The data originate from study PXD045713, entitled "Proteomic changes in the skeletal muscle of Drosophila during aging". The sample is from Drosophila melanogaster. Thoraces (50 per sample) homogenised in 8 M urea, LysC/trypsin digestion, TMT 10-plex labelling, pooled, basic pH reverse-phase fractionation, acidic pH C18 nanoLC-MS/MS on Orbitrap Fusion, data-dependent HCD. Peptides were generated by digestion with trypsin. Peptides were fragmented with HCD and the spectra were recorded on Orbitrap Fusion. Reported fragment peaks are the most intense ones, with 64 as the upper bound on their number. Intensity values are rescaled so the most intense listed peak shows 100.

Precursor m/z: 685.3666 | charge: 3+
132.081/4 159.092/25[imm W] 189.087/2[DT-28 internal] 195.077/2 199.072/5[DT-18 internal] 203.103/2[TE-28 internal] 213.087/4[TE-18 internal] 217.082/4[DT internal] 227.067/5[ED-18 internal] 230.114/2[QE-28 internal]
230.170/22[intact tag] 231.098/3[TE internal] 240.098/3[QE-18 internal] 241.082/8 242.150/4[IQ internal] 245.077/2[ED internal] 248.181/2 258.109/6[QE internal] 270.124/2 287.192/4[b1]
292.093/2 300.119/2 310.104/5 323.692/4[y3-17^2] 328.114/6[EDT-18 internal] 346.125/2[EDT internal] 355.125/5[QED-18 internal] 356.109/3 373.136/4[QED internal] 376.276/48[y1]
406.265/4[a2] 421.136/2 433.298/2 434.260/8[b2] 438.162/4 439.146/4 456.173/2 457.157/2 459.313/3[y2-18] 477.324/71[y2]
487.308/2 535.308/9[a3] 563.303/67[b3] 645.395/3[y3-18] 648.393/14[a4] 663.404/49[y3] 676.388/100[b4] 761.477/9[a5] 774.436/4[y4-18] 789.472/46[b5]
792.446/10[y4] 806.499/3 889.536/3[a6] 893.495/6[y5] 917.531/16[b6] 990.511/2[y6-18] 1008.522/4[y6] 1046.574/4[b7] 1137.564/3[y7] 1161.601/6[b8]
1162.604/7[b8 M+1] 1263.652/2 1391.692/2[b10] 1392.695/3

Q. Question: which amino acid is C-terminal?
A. K = lysine.

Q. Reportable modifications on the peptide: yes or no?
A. Yes (a TMT 6/10/11-plex tag on the N-terminus and a TMT 6/10/11-plex tag on K13).

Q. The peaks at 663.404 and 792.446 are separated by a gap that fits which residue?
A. Taking the difference yields 129.042, in agreement with glutamate (E), residue mass 129.043.

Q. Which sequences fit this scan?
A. (tmt)-GFELIQEDTEWTK(tmt)
How sure: very strong, 99%